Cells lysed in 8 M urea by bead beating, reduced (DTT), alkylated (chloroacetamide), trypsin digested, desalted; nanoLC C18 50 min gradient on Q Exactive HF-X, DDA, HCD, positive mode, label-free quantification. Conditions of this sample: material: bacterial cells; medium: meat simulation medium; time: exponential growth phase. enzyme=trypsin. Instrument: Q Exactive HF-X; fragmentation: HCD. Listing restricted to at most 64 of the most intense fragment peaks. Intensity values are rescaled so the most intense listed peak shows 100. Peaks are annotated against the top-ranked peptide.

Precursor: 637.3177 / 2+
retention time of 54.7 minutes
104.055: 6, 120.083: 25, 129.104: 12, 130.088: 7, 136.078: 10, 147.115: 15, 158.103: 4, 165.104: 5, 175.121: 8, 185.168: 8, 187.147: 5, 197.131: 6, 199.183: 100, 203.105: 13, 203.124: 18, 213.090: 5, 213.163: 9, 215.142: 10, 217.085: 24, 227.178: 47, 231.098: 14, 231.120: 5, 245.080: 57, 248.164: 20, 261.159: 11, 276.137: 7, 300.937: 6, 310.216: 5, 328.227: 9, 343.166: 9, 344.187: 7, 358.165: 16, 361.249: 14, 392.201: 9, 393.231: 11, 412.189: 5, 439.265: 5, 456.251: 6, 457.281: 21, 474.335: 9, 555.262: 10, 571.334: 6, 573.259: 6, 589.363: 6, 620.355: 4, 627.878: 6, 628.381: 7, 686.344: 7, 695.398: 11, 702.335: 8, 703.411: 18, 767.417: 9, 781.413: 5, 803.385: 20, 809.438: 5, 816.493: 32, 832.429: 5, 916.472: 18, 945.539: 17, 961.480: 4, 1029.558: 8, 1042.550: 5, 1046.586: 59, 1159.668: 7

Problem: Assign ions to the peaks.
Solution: 147.12: y1 +K; 261.16: y2 +N; 392.20: y3 +M; 555.26: y4 +Y; 702.34: y5 +F; 803.39: y6 +T; 916.47: y7 +L; 1029.56: y8 +I; 245.08: b2 +DE; 358.17: b3 +I; 129.10: y1-H2O; 130.09: y1-NH3; 217.09: a2; 310.22: ILT-H2O internal; 328.23: ILT internal; 412.19: TFY internal; 104.06: immonium M; 120.08: immonium F; 136.08: immonium Y

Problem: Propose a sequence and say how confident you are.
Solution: DEILTFYMNK (near certain, 99%)

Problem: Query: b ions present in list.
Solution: b2 and b3.